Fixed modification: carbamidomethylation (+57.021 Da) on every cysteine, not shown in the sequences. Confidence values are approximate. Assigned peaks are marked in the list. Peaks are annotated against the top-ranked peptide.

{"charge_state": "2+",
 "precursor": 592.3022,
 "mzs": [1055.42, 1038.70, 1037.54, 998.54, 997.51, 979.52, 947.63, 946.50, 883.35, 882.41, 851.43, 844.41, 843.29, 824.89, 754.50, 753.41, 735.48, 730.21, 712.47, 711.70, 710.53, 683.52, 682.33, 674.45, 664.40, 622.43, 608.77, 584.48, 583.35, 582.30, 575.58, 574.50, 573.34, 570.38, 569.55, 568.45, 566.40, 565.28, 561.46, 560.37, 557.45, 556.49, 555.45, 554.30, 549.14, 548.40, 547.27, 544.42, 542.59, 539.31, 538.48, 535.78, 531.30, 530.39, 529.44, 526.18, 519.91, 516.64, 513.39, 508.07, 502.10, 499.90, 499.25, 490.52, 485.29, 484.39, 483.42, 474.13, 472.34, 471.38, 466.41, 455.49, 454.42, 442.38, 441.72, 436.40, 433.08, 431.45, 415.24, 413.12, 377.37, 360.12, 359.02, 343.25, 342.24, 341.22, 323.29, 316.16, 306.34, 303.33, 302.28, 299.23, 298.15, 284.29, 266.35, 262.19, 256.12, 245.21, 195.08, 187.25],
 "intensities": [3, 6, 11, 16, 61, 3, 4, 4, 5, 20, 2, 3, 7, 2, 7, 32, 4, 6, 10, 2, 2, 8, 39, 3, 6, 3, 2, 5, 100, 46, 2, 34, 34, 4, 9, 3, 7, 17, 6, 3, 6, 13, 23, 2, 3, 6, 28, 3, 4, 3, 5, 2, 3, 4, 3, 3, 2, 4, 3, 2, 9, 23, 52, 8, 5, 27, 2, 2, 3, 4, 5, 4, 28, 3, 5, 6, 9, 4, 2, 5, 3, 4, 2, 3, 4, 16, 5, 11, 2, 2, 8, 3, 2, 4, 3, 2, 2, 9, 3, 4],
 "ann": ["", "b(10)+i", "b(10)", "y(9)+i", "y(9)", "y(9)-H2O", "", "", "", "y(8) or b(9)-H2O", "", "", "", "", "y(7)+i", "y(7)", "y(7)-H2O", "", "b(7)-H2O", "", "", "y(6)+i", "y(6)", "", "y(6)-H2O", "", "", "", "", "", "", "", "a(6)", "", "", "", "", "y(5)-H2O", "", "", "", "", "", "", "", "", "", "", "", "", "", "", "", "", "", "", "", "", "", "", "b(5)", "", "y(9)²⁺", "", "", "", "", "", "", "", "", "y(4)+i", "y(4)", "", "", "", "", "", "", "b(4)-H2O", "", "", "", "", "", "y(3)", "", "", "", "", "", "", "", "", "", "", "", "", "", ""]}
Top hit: SVDEAVEIGHK - 99%
PTMs: none
Molecular formula: C50H82N14O19
Mass error: +1.5 ppm
Bonds covered: 6 of 10
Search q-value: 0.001
Taxon: Serendipita vermifera
Residues whose order the peaks leave open: S1-V2, D3-E4, V6-E7, G9-H10

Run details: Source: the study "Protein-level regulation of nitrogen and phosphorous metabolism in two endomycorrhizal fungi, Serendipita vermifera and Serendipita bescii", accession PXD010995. The sample material stems from Serendipita vermifera MAFF 305830. The proteins underwent trypsin digestion. Fragments were measured at unit resolution, so match them within 0.5 m/z.